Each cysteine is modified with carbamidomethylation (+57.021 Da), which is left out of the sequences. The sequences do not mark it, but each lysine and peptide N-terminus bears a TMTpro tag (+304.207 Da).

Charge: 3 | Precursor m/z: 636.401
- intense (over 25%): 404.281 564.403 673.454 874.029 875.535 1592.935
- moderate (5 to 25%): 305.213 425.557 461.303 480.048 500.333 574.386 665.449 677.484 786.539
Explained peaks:
b1 404.281
b4 673.454
y2 564.403
y3 665.449
whole tag 305.213
b3 574.386
b5 786.539
b7²⁺ 500.333
b2 461.303
Top hit: VGLVIGRGGETIK (secure, 99%)
Molecular formula: C73[13C]14H153N19[15N]4O23
Explained intensity: 40%
Bonds covered: 8 of 12
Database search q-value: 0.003
From protein: Far upstream element-binding protein 3 (FUBP3, Q96I24)
Protein positions: 174-186
Taxon: Homo sapiens
Neutral mass: 1906.181 Da
Order not fixed by the main ion series: G6-R7, G8-E10, I12-K13

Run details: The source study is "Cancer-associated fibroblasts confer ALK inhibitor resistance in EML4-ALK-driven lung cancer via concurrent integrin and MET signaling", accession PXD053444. The analysed material came from Homo sapiens. Conditions of this sample: run type: fraction series; extract: whole proteome (no phospho-enrichment); tmt channels: vehicle (DMSO) or ALK inhibitor (AL1), monoculture or coculture with fibroblasts, 4 replicates each; fraction: 01. Protease used: trypsin. Mass spectrometer used: Q Exactive.